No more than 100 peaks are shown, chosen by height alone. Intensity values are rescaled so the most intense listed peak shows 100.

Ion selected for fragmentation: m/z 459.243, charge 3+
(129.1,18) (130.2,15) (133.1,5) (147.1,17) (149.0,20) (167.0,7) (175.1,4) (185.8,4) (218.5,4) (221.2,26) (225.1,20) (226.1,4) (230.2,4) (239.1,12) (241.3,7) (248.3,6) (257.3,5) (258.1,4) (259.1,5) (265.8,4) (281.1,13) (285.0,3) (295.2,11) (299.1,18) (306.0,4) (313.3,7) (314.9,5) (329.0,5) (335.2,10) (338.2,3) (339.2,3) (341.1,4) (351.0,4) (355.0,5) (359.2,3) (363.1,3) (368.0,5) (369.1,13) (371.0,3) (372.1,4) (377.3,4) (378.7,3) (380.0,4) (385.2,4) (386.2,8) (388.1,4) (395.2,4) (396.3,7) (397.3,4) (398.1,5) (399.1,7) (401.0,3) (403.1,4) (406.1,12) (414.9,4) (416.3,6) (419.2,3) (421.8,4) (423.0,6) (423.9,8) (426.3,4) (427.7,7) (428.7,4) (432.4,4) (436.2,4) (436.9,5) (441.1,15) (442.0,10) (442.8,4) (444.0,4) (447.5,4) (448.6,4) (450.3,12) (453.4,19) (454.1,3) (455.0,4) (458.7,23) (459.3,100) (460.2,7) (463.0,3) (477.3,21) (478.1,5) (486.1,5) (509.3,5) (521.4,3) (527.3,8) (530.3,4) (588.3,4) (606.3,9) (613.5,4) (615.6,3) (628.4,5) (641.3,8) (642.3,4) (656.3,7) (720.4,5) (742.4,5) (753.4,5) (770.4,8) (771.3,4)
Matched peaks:
mz,ion
147.1,y1
335.2,y3
406.1,y4
477.3,y5
606.3,y6
720.4,y7
527.3,b4
656.3,b5
770.4,b6
386.2,b6++
450.3,b7++
521.4,b9++
129.1,a1 or y1-H2O
453.4,precursor-H2O+++
478.1,y5 iso1
771.3,b6 iso1
Assignment: RKLEENEAASTK (confidence 0.99)
Monoisotopic mass: 1374.7103 Da | Share of listed intensity explained: 21% | Backbone bonds with an ion: 7 of 11 | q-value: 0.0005 | Protein: SUMO-activating enzyme subunit 2 (Uba2, Q9Z1F9) | Protein positions: 610-621 | Protein's organism: Mus musculus

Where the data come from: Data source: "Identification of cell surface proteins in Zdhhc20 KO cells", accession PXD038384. The sample was prepared from Mus musculus. Experimental condition: material: pancreatic cancer cells; genotype: wild type (parental); extract: cell surface biotinylation enrichment. The digest was prepared with trypsin. Mass spectrometer: Orbitrap Fusion Lumos. Fragmentation method: HCD. Fragment masses are of low resolution, good to about 0.5 m/z.